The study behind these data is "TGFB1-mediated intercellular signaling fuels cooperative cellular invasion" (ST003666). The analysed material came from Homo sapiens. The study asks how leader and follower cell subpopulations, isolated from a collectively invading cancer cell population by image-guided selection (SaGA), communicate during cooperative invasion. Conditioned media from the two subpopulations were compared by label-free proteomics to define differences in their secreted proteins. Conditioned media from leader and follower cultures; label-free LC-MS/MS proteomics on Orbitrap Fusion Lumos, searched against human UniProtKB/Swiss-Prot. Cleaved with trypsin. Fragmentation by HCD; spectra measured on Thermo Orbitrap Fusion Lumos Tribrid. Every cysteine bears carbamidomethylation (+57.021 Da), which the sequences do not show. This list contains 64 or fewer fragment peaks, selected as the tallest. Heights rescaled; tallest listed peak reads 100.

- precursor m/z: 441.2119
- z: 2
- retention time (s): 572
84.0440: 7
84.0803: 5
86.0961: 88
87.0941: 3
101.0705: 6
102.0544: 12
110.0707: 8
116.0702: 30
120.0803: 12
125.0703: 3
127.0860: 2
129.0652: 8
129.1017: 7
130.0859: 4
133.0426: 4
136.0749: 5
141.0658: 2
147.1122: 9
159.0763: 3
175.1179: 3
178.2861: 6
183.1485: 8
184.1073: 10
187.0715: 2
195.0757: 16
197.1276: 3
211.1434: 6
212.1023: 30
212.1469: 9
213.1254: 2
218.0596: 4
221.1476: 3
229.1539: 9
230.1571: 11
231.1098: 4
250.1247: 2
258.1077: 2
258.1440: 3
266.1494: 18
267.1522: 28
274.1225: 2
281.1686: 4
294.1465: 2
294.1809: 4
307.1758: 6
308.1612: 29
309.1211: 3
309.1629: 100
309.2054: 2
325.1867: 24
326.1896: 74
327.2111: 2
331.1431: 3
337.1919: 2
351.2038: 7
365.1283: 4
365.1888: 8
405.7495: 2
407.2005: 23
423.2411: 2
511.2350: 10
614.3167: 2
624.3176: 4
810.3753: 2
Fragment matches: {"86.0961": "imm. L/I", "102.0544": "imm. E", "120.0803": "imm. F", "511.2350": "y4", "147.1122": "y1", "129.0652": "b2", "84.0440": "imm. E-H2O", "129.1017": "y1-H2O", "351.2038": "y3", "101.0705": "a2", "84.0803": "imm. K-NH3", "624.3176": "y5", "365.1283": "internal CGF", "130.0859": "y1-NH3", "133.0426": "imm. C(cam)", "294.1809": "y2", "331.1431": "internal ICG", "258.1077": "b3", "810.3753": "y7"}
Peptide matches:
* AGEICGFK (confidence 0.95)
Modified residues: only the fixed ones
Monoisotopic mass: 880.4113 Da
Share of listed intensity explained: 28%
Cleavages seen: 7 of 7
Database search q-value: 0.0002
Taxon: Homo sapiens
Observed mass: 880.409 Da
Peptide ends: one end was not made by the enzyme
Residues whose order the peaks leave open: none